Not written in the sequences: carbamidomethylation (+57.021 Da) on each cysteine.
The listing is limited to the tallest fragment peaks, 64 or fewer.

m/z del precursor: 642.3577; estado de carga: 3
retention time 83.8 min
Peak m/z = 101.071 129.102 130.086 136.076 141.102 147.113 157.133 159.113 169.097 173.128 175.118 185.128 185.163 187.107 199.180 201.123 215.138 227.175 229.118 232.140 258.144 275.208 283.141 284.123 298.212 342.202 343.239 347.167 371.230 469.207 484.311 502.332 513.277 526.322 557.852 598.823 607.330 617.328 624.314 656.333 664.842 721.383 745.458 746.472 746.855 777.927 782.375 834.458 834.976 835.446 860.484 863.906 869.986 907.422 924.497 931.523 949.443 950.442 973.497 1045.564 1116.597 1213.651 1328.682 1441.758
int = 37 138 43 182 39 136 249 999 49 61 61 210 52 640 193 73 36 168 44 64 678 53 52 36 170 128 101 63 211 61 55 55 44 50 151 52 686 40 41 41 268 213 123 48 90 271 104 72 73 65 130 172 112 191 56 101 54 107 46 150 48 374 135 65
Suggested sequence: SVAIILDPANADGSVGAVKK
Reliability: 0.99
Other candidates: n/a
Modified residues: none | Monoisotopic mass: 1924.0629 Da | Intensity explained: 77% | Bonds covered: 14 of 19 | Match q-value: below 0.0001 | Order not fixed by the main ion series: S1-V2, G13-V15, G16-V18
Peak labels: 129.102 (y1-H2O) | 130.086 (y1-NH3) | 147.113 (y1) | 157.133 (int. AI-CO) | 159.113 (a2) | 169.097 (b2-H2O) | 185.128 (int. AI) | 187.107 (b2) | 199.180 (int. II-CO) | 201.123 (int. LD-CO) | 227.175 (int. II) | 229.118 (int. LD) | 258.144 (b3) | 275.208 (y2) | 283.141 (int. PAN) | 284.123 (int. DPA) | 298.212 (int. AII) | 342.202 (int. ILD) | 371.230 (b4) | 469.207 (int. PANAD) | 484.311 (b5) | 502.332 (y5) | 598.823 (y13-NH3++) | 607.330 (y13++) | 656.333 (y14-NH3++) | 664.842 (y14++) | 721.383 (y15++) | 745.458 (y8) | 777.927 (y16++) | 860.484 (y9) | 869.986 (y18++) | 931.523 (y10) | 1045.564 (y11) | 1116.597 (y12) | 1213.651 (y13) | 1328.682 (y14) | 1441.758 (y15)

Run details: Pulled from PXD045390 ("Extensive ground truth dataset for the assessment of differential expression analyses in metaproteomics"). Protein cleavage by trypsin. Run on Orbitrap Exploris 480, fragmented with HCD.